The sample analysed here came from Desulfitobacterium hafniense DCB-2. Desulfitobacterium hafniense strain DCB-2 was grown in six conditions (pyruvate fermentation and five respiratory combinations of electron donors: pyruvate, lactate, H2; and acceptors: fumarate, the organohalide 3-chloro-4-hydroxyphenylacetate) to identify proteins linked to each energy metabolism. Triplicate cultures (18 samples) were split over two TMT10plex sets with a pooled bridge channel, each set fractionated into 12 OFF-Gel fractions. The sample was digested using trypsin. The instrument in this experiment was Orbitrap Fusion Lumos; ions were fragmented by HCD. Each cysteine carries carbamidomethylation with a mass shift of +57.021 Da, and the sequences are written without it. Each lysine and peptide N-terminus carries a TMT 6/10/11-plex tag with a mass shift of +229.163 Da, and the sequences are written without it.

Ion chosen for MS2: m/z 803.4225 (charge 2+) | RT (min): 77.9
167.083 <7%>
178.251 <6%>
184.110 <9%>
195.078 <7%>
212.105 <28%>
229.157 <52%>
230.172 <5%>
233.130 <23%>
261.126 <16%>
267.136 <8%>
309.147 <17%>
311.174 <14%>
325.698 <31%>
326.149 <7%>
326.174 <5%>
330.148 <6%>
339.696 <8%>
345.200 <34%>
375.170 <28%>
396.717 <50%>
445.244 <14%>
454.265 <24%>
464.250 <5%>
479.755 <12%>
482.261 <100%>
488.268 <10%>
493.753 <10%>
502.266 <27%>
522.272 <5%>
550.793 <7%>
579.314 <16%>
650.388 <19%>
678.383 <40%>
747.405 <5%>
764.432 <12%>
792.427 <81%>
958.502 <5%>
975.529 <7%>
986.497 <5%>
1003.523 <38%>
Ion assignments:
mz,ion
184.110,int(NP-CO)
212.105,int(NP)
229.157,y2
230.172,cleaved tag
233.130,int(PY-CO)
261.126,int(PY)
311.174,int(PVN)
326.149,int(NPN)
326.174,y3-NH3
345.200,b1
375.170,int(NPY)
445.244,b6^2+
454.265,a2
464.250,b2-H2O
482.261,b2
493.753,b7-NH3^2+
502.266,b7^2+
522.272,int(PVNPN)
550.793,b8^2+
579.314,b3
650.388,a4
678.383,b4
764.432,a5
792.427,b5
975.529,a7
986.497,b7-NH3
1003.523,b7
Assignment: DHPVNPNPYNPL
Estimated confidence: 99%
Modifications: only the fixed ones | Monoisotopic mass: 1604.8150 Da | Error: +9.6 ppm | Share of listed intensity explained: 79% | Precursor neutral mass: 1604.830 Da